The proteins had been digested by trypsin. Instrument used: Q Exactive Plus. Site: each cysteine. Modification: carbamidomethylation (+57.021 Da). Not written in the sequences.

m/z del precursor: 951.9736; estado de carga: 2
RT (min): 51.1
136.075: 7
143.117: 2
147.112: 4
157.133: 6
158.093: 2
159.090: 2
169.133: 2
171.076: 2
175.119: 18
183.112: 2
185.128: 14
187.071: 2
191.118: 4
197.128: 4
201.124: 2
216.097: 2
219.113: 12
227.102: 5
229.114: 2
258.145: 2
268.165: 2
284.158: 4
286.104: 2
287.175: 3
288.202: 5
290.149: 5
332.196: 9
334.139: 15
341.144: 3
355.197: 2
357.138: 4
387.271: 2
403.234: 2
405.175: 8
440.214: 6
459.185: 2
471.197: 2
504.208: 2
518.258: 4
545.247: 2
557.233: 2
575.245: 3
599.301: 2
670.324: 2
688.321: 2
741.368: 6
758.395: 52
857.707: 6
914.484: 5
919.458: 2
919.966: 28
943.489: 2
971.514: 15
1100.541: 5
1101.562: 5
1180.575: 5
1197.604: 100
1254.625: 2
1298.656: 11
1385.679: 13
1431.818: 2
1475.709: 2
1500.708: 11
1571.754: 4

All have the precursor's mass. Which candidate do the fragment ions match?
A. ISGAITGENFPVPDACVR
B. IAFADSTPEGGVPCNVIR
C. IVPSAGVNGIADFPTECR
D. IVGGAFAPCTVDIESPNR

IAFADSTPEGGVPCNVIR, listed as B. Looking at matched b and y ions, we get 3 for A, 17 for B, 1 for C and 1 for D.

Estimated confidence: high
Peak labels: 175.119 (y1), 288.202 (y2), 387.271 (y3), 758.395 (y6), 914.484 (y8), 971.514 (y9), 1100.541 (y10), 1197.604 (y11), 599.301 (y11^2+), 1298.656 (y12), 1385.679 (y13), 1500.708 (y14), 1571.754 (y15), 185.128 (b2), 332.196 (b3), 403.234 (b4), 518.258 (b5), 158.093 (y1-NH3), 741.368 (y6-NH3), 1180.575 (y11-NH3), 688.321 (b7-H2O), 157.133 (a2), 169.133 (int VP-CO), 187.071 (int AD), 191.118 (int AF-CO), 197.128 (int VP), 219.113 (int AF), 227.102 (int PE), 290.149 (int AFA), 334.139 (int FAD), 341.144 (int PEGG), 405.175 (int AFAD), 440.214 (int PEGGV), 471.197 (int VPCN)